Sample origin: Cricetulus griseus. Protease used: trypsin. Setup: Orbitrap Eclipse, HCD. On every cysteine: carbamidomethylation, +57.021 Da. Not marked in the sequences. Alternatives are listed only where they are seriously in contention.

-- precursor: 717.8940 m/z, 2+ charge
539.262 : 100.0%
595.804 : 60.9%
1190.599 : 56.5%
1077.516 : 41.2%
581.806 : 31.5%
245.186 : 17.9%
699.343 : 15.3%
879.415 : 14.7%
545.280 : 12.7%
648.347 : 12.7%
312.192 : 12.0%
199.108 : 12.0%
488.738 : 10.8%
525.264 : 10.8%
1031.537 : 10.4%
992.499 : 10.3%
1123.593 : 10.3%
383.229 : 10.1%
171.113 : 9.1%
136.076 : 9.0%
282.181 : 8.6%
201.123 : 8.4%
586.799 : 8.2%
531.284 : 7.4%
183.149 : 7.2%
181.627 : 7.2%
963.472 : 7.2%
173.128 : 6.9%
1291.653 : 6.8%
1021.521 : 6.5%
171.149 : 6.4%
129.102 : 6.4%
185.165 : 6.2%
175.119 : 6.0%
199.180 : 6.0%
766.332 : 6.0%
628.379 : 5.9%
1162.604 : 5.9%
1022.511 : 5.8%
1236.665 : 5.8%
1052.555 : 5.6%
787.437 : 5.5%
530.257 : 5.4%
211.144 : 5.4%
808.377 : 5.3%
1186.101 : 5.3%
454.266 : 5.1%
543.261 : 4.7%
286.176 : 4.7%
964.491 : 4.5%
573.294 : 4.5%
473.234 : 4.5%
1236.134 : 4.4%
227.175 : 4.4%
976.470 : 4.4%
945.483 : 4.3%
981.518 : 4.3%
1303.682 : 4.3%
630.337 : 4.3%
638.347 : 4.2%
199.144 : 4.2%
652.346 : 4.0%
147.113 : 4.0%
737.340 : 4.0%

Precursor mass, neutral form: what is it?
From (m/z − 1.00728) × 2 we get 1433.773 Da.

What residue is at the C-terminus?
L/I, leucine or isoleucine.

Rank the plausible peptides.
- TPIAAGHPSMNLLL [99%]

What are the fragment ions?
{"245.186": "y2+", "787.437": "y7+", "981.518": "y9+", "1052.555": "y10+", "1123.593": "y11+", "199.108": "b2+", "312.192": "b3+", "383.229": "b4+", "454.266": "b5+", "648.347": "b7+", "963.472": "b10+", "1077.516": "b11+", "539.262": "b11++", "1190.599": "b12+", "595.804": "b12++", "1303.682": "b13+", "652.346": "b13++", "227.175": "y2-H2O+", "964.491": "y9-NH3+", "630.337": "b7-H2O+", "473.234": "b10-H2O++", "530.257": "b11-H2O++", "586.799": "b12-H2O++", "171.113": "a2+", "1162.604": "a12+", "183.149": "int. PI-CO", "211.144": "int. PI", "282.181": "int. PIA", "543.261": "int. PSMNL"}

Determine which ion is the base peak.
The signal at m/z 539.262 is annotated b11++: the first 11 residues (TPIAAGHPSMN), charge 2+.

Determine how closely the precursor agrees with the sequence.
Theoretical m/z 717.8923; mass error +2.4 ppm.

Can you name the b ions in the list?
b2, b3, b4, b5, b7, b10, b11, b12 and b13.